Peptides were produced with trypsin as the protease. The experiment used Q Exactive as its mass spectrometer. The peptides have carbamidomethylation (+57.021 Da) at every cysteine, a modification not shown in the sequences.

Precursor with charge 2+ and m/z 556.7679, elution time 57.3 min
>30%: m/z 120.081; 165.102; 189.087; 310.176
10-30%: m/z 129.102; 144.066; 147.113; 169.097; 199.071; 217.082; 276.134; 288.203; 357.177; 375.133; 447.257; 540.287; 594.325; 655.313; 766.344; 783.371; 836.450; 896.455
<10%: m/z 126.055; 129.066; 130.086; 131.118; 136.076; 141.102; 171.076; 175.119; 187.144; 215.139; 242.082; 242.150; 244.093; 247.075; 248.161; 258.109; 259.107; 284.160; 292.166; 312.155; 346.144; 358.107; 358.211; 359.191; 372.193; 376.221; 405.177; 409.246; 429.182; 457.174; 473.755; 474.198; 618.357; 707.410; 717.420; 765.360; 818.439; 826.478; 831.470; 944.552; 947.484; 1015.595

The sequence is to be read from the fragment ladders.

The neutral mass is 1111.521 Da for the 2+ precursor at m/z 556.7679.

For the y series, read from the C-terminus and start from water plus a proton (19.018):
y1 147.113: +128.095 = K
y2 310.176: +163.063 = Y
y3 409.246: +99.070 = V
y4 540.287: +131.041 = M
y5 655.313: +115.026 = D
y6 783.371: +128.058 = Q
y7 896.455: +113.084 = L/I
Last y ion to MH+: 216.07 = possibly D + T, or E + S

Partial sequence: {216.07}LQDMVYK. Each L may be isoleucine.

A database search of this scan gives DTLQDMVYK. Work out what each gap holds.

DT weighs 216.075, for the gap of 216.07.
The whole peptide comes to 1111.522 Da, against 1111.521 measured.

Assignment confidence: high
Peak labels: {"129.10": "y1-H2O", "130.09": "y1-NH3", "136.08": "imm. Y", "147.11": "y1", "189.09": "a2", "199.07": "b2-H2O", "217.08": "b2", "292.17": "y2-H2O", "310.18": "y2", "312.16": "b3-H2O", "346.14": "int DMV", "357.18": "int LQD", "375.13": "int QDM", "409.25": "y3", "540.29": "y4", "655.31": "y5", "765.36": "y6-H2O", "766.34": "y6-NH3", "783.37": "y6", "896.46": "y7"}
Probably co-isolated: FQELFAQTK (2+, m/z 556.29): y2 248.16, b2 276.13, y3 376.22, b3 405.18, y4 447.26, y5 594.33, y6 707.41, y7 836.45